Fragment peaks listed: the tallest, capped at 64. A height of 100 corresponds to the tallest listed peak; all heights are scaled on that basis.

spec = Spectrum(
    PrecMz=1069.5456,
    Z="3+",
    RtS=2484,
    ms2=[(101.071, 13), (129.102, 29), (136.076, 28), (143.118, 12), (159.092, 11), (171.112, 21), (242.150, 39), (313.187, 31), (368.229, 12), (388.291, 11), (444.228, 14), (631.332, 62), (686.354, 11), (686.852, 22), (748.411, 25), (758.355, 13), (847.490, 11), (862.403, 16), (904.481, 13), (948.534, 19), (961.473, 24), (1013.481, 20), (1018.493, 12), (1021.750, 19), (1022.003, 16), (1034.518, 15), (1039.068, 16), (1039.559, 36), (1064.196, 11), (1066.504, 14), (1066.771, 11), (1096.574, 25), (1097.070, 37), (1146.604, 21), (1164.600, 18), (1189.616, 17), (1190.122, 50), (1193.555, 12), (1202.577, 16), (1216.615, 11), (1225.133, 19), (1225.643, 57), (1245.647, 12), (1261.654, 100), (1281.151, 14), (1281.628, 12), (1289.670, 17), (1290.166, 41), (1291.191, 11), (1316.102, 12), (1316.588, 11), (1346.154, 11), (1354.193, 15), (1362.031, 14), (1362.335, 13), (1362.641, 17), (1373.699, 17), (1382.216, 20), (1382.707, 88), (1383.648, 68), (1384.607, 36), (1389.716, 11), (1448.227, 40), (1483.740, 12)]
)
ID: VAAAMGQEASVDGFLNGLNSLKEAC(+71.04)GVDKLK - speculative, 35% / anything else - fair, 65%
Precursor neutral mass: 3205.615 Da
Labelled peaks:
- imm Q, 101.07
- y1-H2O, 129.10
- a2, 143.12
- b2, 171.11
- b3, 242.15
- b4, 313.19
- y3, 388.29
- b5, 444.23
- b8, 758.36
- y8, 904.48
- y19 2+, 1039.07
- y20 2+, 1096.57
- y20 2+ isotope, 1097.07
- y22 2+, 1189.62
- y23-NH3 2+, 1216.62
- y23 2+, 1225.13
- y24-NH3 2+, 1281.15
- y24 2+, 1289.67
- y24 2+ isotope, 1290.17
- b14-H2O, 1316.59
- y26-NH3 2+, 1373.70
- y26 2+, 1382.22

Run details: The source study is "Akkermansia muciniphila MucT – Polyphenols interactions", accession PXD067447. The sample was prepared from Akkermansia muciniphila ATCC BAA-835. Experimental condition: strain: MucT (ATCC BAA-835); material: cells; medium: basal medium; treatment: vehicle control; time: 12 h. Proteolysis was carried out with trypsin. Instrument used: Orbitrap Exploris 480. Fragmentation used: HCD.